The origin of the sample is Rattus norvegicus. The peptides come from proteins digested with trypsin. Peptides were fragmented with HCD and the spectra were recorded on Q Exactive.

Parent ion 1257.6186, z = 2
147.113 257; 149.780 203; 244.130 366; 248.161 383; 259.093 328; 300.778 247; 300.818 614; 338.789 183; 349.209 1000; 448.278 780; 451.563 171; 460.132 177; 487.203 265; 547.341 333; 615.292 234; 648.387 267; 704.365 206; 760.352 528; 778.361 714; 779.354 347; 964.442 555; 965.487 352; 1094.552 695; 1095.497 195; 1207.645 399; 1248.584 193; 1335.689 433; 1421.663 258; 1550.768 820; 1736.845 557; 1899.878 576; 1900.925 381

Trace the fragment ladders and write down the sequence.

The precursor is at m/z 1257.6186, its charge is 2+, and its neutral mass is 2513.223 Da.

The y series goes from the C-terminus, and its starting value is water plus a proton (19.018):
y1 147.113: +128.095 = K
y2 248.161: +101.048 = T
y3 349.209: +101.048 = T
y4 448.278: +99.069 = V
y5 547.341: +99.063 = V
y6 648.387: +101.046 = T
y? 1094.552: +446.165 = a stretch of undetermined residues
y? 1207.645: +113.093 = L/I
y? 1335.689: +128.044 = Q
y? 1550.768: +215.079 = a gap that fits N + T, or Q + S (order open)
y? 1736.845: +186.077 = W
Between the last y ion and the whole peptide (MH+): 777.38 = a stretch of undetermined residues

b series, reading in from the N-terminus, initial value a proton (1.007):
b2 259.093: +258.086 = a mass that would fit E + E
b4 487.203: +228.110 = a gap that fits D + L/I, or E + V, or M + P (order open)
b5 615.292: +128.089 = K
b6 778.361: +163.069 = Y
b7 964.442: +186.081 = W

Together the steps give <gap 258.086><gap 228.110>KYW<gap 215.079>QL<gap 446.165>TVVTTK, with each open stretch written as its mass. L is written for L/I.

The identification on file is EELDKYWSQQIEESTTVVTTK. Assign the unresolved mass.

Gap 258.086 -> EE (258.085)
Gap 228.110 -> LD (228.111)
Gap 215.079 -> SQ (215.091)
Gap 446.165 -> EEST (446.165)
The whole peptide comes to 2513.217 Da, against 2513.223 measured.

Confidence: secure, 99%
Interpreted peaks: 147.113 (y1) | 248.161 (y2) | 349.209 (y3) | 448.278 (y4) | 547.341 (y5) | 648.387 (y6) | 1094.552 (y10) | 1207.645 (y11) | 1335.689 (y12) | 1550.768 (y14) | 1736.845 (y15) | 259.093 (b2) | 487.203 (b4) | 615.292 (b5) | 778.361 (b6) | 964.442 (b7) | 760.352 (b6-H2O) | 244.130 (internal DK)